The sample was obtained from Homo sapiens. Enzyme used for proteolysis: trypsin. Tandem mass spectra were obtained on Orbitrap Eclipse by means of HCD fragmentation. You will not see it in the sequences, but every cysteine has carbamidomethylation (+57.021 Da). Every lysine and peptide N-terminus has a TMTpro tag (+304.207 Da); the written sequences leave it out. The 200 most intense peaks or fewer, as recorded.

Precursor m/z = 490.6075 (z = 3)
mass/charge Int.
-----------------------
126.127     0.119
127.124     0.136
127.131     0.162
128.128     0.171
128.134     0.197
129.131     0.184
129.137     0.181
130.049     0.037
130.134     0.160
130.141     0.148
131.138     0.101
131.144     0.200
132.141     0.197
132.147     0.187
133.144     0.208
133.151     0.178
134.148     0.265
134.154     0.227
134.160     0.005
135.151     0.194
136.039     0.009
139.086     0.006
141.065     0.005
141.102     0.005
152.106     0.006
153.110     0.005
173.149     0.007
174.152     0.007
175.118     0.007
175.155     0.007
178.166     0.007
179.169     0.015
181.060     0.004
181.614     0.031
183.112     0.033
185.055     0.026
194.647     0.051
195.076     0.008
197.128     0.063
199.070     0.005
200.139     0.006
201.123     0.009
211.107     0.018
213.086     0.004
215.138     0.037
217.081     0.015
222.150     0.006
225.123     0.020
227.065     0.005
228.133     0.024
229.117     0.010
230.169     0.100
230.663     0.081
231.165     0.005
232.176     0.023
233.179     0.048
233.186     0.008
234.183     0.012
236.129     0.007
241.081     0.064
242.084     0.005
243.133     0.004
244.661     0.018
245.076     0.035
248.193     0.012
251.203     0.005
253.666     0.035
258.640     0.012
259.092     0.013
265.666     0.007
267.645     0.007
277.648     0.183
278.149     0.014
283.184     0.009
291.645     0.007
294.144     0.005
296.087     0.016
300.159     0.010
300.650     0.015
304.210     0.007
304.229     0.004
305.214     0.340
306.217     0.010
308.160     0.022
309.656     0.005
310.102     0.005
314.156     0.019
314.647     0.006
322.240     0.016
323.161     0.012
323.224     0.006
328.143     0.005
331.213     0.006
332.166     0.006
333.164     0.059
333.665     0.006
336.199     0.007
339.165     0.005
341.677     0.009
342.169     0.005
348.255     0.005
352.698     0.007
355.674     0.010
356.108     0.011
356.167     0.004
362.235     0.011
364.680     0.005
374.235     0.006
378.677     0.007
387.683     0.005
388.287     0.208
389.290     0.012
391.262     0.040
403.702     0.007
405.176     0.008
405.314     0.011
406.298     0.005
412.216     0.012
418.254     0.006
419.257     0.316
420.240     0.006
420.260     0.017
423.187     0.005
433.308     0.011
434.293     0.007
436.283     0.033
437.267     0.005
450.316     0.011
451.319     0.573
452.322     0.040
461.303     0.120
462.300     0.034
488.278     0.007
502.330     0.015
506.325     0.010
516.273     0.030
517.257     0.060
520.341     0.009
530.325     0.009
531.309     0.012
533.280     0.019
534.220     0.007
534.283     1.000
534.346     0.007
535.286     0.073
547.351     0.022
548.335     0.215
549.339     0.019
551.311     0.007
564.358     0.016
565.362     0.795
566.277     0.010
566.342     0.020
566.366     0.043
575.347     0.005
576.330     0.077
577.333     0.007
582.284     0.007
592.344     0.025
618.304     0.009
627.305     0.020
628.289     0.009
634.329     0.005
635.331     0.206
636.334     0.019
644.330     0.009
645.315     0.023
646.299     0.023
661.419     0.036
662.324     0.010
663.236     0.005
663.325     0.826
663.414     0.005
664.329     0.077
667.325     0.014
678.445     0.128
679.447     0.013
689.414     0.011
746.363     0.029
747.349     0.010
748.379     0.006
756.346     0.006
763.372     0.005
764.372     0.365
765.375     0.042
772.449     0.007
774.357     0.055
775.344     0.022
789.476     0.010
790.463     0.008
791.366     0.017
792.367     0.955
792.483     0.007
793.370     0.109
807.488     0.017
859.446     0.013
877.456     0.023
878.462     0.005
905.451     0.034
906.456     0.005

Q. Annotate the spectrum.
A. y1 451.319 | y2 565.362 | y2++ 283.184 | y3 678.445 | y4 807.488 | b1 419.257 | b2 534.283 | b3 663.325 | b4 792.367 | b5 905.451 | y1-H2O 433.308 | y1-NH3 434.293 | y2-H2O 547.351 | y2-NH3 548.335 | y3-NH3 661.419 | y3-NH3++ 331.213 | y4-H2O 789.476 | y4-NH3 790.463 | b2-H2O 516.273 | b2-NH3 517.257 | b3-H2O 645.315 | b3-NH3 646.299 | b4-H2O 774.357 | b4-NH3 775.344 | a1 391.262 | a3 635.331 | a4 764.372 | a5 877.456 | LN-CO internal 200.139 | EL-CO internal 215.138 | DE-CO internal 217.081 | EL-H2O internal 225.123 | DE-H2O internal 227.065 | LN internal 228.133 | EE-H2O internal 241.081 | EL internal 243.133 | DE internal 245.076 | EE internal 259.092 | cleaved tag 305.214 | reporter 126.127 | reporter 127.124 | reporter 127.131 | reporter 128.128 | reporter 128.134 | reporter 129.131 | reporter 129.137 | reporter 130.134 | reporter 130.141 | reporter 131.138 | reporter 131.144 | reporter 132.141 | reporter 132.147 | reporter 133.144 | reporter 133.151 | reporter 134.148 | reporter 134.154 | reporter 134.160 | reporter 135.151 | EE-H2O internal isotope 242.084 | cleaved tag isotope 306.217 | b1 isotope 420.260 | y1 isotope 452.322 | b2 isotope 535.286 | y2-NH3 isotope 549.339 | y2 isotope 566.366 | a3 isotope 636.334 | b3 isotope 664.329 | y3 isotope 679.447 | a4 isotope 765.375 | b4 isotope 793.370 | a5 isotope 878.462 | b5 isotope 906.456

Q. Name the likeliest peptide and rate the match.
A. NDEELNK (99%)

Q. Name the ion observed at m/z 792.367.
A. Peak at m/z 792.367, assigned b4: the first 4 residues (NDEE), charge 1+.

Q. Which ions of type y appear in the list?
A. y1, y2, y3 and y4.

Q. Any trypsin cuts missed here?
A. It has none.